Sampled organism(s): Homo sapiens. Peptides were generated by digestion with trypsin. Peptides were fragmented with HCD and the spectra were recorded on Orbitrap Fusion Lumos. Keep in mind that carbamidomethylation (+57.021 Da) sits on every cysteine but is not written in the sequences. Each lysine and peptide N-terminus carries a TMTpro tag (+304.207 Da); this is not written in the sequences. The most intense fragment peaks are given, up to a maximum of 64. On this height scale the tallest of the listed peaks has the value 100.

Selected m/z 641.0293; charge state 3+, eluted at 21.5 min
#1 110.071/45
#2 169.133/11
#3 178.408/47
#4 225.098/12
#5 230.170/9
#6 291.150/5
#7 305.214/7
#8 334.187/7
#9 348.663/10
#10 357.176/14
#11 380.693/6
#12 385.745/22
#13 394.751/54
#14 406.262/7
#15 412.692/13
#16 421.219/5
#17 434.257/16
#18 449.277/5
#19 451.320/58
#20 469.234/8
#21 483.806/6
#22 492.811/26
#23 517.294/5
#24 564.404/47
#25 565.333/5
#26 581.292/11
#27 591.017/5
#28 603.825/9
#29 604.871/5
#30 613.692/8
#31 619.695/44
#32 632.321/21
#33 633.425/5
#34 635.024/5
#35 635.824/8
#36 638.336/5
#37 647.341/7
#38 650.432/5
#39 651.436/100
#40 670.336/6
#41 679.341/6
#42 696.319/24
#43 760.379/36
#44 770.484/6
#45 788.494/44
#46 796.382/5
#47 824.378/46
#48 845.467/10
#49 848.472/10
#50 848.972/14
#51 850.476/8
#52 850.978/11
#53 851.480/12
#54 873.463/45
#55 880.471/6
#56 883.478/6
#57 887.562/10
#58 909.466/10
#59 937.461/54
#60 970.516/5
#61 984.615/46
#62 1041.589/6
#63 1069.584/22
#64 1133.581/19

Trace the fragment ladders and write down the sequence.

With a charge of 3+, the precursor at m/z 641.0293 amounts to 1920.066 Da as a neutral molecule.

Beginning at water plus a proton (19.018), read the y ions from the C-terminus:
y1 451.320: +432.302 = K(+304.21)
y2 564.404: +113.084 = L/I
y3 651.436: +87.032 = S
y4 788.494: +137.058 = H
y5 887.562: +99.068 = V
y6 984.615: +97.053 = P
Remaining mass between the last y ion and MH+: 936.46 = residues left unassigned

b-ion series, N-terminus onward, starting at 1.007 (a proton):
b1 434.257: +433.250 = E with the terminal +304.21
b2 581.292: +147.035 = M(+15.99)
b3 696.319: +115.027 = D
b4 824.378: +128.059 = Q
b5 937.461: +113.083 = L/I
b7 1133.581: +196.120 = tentatively P + V, order unknown

EM[Oxidation]DQLPVHSIK matches; calculated mass 1920.064 Da. The steps do not tell L from I, so the letters chosen there are not shown by the ladders.

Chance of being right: 99%
Assigned peaks:
110.071  imm. H
225.098  internal-HS
305.214  cleaved tag
334.187  internal-PVH
357.176  internal-DQL
385.745  y4-H2O²⁺
394.751  y4²⁺
406.262  a1
421.219  internal-PVHS
434.257  b1
451.320  y1
483.806  y6-H2O²⁺
492.811  y6²⁺
517.294  b2-CH4SO
564.404  y2
581.292  b2
604.871  y8-NH3²⁺
619.695  precursor-CH4SO³⁺
632.321  b3-CH4SO
633.425  y3-H2O
635.024  precursor-H2O³⁺
635.824  b8²⁺
651.436  y3
670.336  b9-H2O²⁺
679.341  b9²⁺
696.319  b3
760.379  b4-CH4SO
770.484  y4-H2O
788.494  y4
796.382  a4
824.378  b4
873.463  b5-CH4SO
887.562  y5
909.466  a5
937.461  b5
970.516  b6-CH4SO
984.615  y6
1069.584  b7-CH4SO
1133.581  b7